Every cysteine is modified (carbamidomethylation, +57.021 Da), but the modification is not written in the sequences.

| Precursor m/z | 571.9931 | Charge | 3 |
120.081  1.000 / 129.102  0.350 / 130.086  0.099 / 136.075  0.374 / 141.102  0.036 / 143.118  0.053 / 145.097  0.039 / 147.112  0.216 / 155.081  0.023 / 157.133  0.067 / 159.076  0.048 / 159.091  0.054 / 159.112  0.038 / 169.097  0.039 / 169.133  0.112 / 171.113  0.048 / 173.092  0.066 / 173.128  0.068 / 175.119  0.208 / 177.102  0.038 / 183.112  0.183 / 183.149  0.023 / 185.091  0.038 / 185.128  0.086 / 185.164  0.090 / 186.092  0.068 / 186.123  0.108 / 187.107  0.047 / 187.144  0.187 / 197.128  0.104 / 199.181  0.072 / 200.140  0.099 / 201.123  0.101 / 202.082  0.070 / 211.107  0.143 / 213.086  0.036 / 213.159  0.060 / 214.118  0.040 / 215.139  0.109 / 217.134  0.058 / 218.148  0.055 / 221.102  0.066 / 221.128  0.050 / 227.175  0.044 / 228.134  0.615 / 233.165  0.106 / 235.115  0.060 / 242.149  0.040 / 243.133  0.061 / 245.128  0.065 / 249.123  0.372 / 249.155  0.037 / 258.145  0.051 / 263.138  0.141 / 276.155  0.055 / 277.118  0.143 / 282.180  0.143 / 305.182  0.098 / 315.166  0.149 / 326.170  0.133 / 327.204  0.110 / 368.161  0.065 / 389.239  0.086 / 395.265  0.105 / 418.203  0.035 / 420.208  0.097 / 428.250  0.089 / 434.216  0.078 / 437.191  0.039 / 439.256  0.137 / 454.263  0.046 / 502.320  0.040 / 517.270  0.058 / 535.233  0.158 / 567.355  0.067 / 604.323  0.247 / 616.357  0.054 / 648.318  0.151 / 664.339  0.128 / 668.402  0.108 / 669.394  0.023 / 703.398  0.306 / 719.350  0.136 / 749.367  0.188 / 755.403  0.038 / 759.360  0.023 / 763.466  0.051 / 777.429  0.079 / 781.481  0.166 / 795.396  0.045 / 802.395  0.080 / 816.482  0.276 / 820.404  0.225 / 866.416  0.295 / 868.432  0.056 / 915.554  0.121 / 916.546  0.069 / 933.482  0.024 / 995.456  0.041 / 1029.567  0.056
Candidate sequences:
#1 LTKPVELIATLDDSAK (firm)
Modifications: none | Theoretical neutral mass: 1712.9560 Da | Intensity explained: 23% | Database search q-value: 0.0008 | Precursor neutral mass: 1712.957 Da | Order taken from the database: L1-T2, K3-E6
Fragment ions: y(1)-H2O (129.10), y(1)-NH3 (130.09), y(1) (147.11), a(2) (187.14), b(2)-H2O (197.13), y(2)-H2O (200.14), y(2)-NH3 (201.12), b(2) (215.14), y(2) (218.15), y(3) (305.18), y(4) (420.21), y(5) (535.23), y(6) (648.32), b(6) (668.40), y(7) (749.37), b(7)-H2O (763.47), b(7) (781.48), y(8)-H2O (802.40), y(8) (820.40), y(9) (933.48)
Looks chimeric with: LNVISNLLEK/2 at m/z 571.84, with b(2) (228.13), y(2) (276.16), b(3) (327.20), y(3) (389.24), y(4) (502.32), y(6) (703.40), y(7) (816.48), y(8) (915.55)

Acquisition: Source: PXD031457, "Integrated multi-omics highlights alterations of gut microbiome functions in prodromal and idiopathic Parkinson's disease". Sample conditions: organism: human gut metagenome; material: feces. Digestion: trypsin. Which instrument? Q Exactive HF.